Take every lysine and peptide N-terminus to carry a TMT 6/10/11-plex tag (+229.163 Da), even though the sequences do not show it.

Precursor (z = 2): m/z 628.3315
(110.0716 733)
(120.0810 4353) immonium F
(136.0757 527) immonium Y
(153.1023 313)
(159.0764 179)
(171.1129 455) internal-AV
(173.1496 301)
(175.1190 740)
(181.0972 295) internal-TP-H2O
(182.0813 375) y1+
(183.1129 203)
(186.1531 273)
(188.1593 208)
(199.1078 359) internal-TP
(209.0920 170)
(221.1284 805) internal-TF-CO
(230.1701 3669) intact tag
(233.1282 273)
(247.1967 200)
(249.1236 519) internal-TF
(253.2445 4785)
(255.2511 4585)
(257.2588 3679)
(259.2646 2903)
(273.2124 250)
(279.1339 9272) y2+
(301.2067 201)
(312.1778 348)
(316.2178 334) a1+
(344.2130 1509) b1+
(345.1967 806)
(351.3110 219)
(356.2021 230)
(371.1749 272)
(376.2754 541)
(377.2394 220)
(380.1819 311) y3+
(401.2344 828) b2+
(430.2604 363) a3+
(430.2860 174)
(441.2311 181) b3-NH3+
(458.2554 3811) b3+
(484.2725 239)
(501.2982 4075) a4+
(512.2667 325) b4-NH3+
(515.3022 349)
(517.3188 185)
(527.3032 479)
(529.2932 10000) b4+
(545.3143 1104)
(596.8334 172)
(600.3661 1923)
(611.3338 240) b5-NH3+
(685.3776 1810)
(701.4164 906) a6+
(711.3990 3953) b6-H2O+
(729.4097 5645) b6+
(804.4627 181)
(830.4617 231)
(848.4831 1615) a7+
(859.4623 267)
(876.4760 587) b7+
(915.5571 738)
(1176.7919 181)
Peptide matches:
- NGGAVTFTPY | 0.99
Chemical formula: C55[13C]4H87N12[15N]O17
Precursor error: +2.9 ppm
Explained intensity: 64%
Bonds covered: 8 of 9
Measured neutral mass: 1254.648 Da
Termini: one end was not made by the enzyme
Order not fixed by the main ion series: V5-T6

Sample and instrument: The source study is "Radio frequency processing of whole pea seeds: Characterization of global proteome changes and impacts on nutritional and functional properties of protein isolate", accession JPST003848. Taxon: Lathyrus oleraceus subsp. oleraceus. Recorded for this sample: material: seed protein isolate. The digesting enzyme was trypsin. Run on Q Exactive.